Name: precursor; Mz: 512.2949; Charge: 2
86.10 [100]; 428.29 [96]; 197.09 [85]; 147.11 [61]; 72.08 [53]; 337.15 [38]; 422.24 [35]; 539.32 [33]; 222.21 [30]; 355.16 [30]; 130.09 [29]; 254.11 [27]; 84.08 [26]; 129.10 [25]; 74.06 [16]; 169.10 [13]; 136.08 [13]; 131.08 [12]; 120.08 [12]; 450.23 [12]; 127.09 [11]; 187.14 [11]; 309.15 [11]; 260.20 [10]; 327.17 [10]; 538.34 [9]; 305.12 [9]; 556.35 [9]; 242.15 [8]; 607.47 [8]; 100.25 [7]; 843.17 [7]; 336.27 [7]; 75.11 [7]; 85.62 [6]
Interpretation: VN(-nh3)GTLQPAIK (0.75)
Fragment annotation:
m/z 147.11: y1
m/z 260.20: y2
m/z 428.29: y4
m/z 556.35: y5
m/z 197.09: b2
m/z 254.11: b3
m/z 355.16: b4
m/z 129.10: y1-H2O
m/z 130.09: y1-NH3
m/z 539.32: y5-NH3
m/z 337.15: b4-H2O
m/z 450.23: b5-H2O
m/z 169.10: a2
m/z 327.17: a4
m/z 242.15: LQ internal
m/z 72.08: imm(V)
m/z 74.06: imm(T)
m/z 84.08: imm(K-NH3)
m/z 86.10: imm(L/I)

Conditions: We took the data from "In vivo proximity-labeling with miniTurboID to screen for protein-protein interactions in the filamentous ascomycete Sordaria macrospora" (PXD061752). The origin of the sample is Sordaria macrospora. Conditions of this sample: material: mycelium, biotin affinity-enriched proteins; medium: Biomalt maize medium. Digest: trypsin. Measurements were performed with Q Exactive HF as the instrument. Processing: isotope clusters collapsed and converted to charge 1; other peaks left as measured.